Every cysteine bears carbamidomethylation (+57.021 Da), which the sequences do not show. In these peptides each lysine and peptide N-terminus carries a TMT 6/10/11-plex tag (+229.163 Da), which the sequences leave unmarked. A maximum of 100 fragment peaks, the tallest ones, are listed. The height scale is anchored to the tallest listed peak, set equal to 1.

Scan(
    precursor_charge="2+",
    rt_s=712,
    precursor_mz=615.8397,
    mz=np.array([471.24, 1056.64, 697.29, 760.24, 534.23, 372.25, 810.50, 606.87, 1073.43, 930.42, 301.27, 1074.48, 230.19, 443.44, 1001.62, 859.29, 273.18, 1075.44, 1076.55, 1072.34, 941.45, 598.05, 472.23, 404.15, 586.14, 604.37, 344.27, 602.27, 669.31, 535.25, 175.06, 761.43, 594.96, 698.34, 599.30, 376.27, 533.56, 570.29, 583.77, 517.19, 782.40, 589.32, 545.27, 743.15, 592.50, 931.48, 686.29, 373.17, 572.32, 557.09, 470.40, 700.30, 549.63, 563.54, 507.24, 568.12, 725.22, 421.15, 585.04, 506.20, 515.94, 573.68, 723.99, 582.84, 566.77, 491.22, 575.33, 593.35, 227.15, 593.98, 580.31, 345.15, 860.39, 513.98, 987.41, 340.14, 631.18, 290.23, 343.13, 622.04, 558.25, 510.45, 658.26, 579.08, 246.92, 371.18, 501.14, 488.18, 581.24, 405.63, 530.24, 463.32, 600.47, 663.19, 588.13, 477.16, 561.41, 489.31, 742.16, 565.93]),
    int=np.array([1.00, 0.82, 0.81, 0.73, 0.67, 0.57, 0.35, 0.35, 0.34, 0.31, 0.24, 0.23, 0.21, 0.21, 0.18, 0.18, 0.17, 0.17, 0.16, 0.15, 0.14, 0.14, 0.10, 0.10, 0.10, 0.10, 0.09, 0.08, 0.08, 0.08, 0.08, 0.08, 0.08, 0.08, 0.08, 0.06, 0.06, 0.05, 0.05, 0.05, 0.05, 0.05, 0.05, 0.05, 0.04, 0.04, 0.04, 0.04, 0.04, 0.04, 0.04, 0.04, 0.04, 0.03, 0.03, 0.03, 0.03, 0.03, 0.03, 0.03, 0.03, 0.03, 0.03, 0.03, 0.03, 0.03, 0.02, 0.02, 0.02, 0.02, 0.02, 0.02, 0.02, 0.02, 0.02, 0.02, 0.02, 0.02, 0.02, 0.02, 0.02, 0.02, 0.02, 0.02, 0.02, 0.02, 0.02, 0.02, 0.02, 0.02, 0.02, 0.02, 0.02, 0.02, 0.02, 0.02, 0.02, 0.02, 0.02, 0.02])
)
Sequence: AAVPEIMDR (confidence 0.99)
Modified residues: only the fixed ones
Precursor mass error: +0.6 ppm
Bonds covered: 7 of 8
Precursor neutral mass: 1229.665 Da
Stretches of unproven order: P4-E5
Peak assignments: 175.06 -> y1+, 273.18 -> a1+, 290.23 -> y2+, 301.27 -> b1+, 344.27 -> a2+, 372.25 -> b2+, 373.17 -> b2+ isotope, 404.15 -> y3-NH3+, 421.15 -> y3+, 443.44 -> a3+, 471.24 -> b3+, 472.23 -> b3+ isotope, 517.19 -> y4-NH3+, 534.23 -> y4+, 535.25 -> y4+ isotope, 606.87 -> precursor-H2O++, 697.29 -> b5+, 698.34 -> b5+ isotope, 760.24 -> y6+, 761.43 -> y6+ isotope, 810.50 -> b6+, 859.29 -> y7+, 860.39 -> y7+ isotope, 930.42 -> y8+, 931.48 -> y8+ isotope, 941.45 -> b7+, 1056.64 -> b8+

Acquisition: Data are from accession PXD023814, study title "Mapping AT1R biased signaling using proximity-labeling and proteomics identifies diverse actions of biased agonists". Origin (species): Homo sapiens. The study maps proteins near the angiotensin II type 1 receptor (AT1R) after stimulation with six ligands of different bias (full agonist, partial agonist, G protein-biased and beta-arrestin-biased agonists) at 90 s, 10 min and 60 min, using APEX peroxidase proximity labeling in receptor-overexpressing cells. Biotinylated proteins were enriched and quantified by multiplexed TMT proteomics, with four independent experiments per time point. Proteolysis: trypsin. MS/MS fragmentation: CID. Fragment tolerance: 0.5 m/z.